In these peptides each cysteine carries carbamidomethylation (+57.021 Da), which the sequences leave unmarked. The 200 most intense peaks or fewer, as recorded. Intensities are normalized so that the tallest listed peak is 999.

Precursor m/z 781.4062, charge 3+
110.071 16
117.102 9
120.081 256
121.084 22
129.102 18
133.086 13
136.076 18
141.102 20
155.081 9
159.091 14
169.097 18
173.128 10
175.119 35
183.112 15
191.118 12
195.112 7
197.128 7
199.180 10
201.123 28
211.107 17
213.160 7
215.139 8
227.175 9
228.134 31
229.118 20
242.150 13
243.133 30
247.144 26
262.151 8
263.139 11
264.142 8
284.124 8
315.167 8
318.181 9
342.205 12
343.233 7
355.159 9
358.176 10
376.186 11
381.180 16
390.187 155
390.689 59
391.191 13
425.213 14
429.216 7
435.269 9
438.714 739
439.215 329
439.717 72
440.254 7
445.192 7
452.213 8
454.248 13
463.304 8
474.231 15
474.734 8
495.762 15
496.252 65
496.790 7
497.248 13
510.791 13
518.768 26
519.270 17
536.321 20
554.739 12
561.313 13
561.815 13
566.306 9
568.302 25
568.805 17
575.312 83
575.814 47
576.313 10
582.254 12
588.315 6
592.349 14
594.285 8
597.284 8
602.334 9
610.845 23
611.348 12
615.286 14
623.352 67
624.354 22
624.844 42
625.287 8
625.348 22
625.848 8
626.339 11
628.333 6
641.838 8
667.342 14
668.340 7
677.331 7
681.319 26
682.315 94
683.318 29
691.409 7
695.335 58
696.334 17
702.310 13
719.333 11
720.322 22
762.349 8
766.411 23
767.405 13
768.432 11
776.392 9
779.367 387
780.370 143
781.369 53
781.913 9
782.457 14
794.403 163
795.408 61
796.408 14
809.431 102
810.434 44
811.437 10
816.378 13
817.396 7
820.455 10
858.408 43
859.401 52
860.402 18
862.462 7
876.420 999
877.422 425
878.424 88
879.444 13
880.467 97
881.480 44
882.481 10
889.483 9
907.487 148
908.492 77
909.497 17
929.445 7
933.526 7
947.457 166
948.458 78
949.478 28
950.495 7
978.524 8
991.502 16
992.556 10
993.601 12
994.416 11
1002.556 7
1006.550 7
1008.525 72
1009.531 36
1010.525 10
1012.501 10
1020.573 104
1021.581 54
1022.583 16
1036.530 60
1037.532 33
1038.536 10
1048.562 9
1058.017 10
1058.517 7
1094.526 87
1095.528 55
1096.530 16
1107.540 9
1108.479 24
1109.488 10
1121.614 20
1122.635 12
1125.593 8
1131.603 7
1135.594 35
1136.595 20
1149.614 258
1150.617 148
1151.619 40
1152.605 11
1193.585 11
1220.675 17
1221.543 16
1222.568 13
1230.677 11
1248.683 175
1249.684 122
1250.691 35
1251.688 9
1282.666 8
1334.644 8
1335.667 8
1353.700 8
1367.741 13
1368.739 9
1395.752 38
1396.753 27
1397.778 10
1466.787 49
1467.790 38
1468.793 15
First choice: LSDELHVLIEVFAPPGEAYSR
Confidence in the match: 0.99
Modifications: none | Chemical formula: C107H164N26O33 | Theoretical neutral mass: 2341.1954 Da | Error: +0.6 ppm | Share of listed intensity explained: 81% | Cleavages seen: 17 of 20 | From protein: KH domain-containing, RNA-binding, signal transduction-associated protein 2 (KHDRBS2, Q5VWX1)
Ions assigned:
110.071 → imm H
120.081 → imm F
121.084 → imm F isotope
136.076 → imm Y
141.102 → internal AP-CO
155.081 → internal PG
169.097 → internal AP
173.128 → a2
175.119 → y1
183.112 → b2-H2O
195.112 → internal PP
199.180 → internal LI-CO
201.123 → b2
211.107 → internal EV-H2O
213.160 → internal VL
215.139 → internal EL-CO
227.175 → internal LI
229.118 → internal EV
243.133 → internal EL
247.144 → internal VF
262.151 → y2
284.124 → internal PGE
318.181 → internal VFA
342.205 → internal IEV
355.159 → internal PGEA
358.176 → internal EVF-H2O
376.186 → internal EVF
381.180 → y7-H2O++
390.187 → y7++
390.689 → y7++ isotope
391.191 → y7++ 2nd isotope
425.213 → y3
438.714 → y8++
439.215 → y8++ isotope
439.717 → y8++ 2nd isotope
445.192 → b4
452.213 → internal PPGEA
454.248 → b8++
463.304 → internal LHVL
474.231 → y9++
474.734 → y9++ isotope
496.252 → y4
510.791 → b9++
566.306 → b10-H2O++
575.312 → b10++
575.814 → b10++ isotope
576.313 → b10++ 2nd isotope
624.844 → b11++
625.287 → y5
625.348 → b11++ isotope
625.848 → b11++ 2nd isotope
667.342 → a6
668.340 → a6 isotope
677.331 → b6-H2O
682.315 → y6
683.318 → y6 isotope
695.335 → b6
696.334 → b6 isotope
766.411 → a7
776.392 → b7-H2O
779.367 → y7
780.370 → y7 isotope
781.369 → y7 2nd isotope
794.403 → b7
795.408 → b7 isotope
796.408 → b7 2nd isotope
858.408 → y8-H2O
859.401 → y8-NH3
860.402 → y8-NH3 isotope
876.420 → y8
877.422 → y8 isotope
878.424 → y8 2nd isotope
889.483 → b8-H2O
907.487 → b8
908.492 → b8 isotope
909.497 → b8 2nd isotope
929.445 → y9-H2O
947.457 → y9
948.458 → y9 isotope
950.495 → b18-H2O++
1002.556 → b9-H2O
1020.573 → b9
1021.581 → b9 isotope
1022.583 → b9 2nd isotope
1094.526 → y10
1095.528 → y10 isotope
1096.530 → y10 2nd isotope
1121.614 → a10
1131.603 → b10-H2O
1149.614 → b10
1150.617 → b10 isotope
1151.619 → b10 2nd isotope
1193.585 → y11
1230.677 → b11-H2O
1248.683 → b11
1249.684 → b11 isotope
1250.691 → b11 2nd isotope
1251.688 → b11 3rd isotope
1395.752 → b12
1396.753 → b12 isotope
1466.787 → b13
1467.790 → b13 isotope
1468.793 → b13 2nd isotope

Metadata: Biological source: Homo sapiens. Spectra were acquired by HCD fragmentation.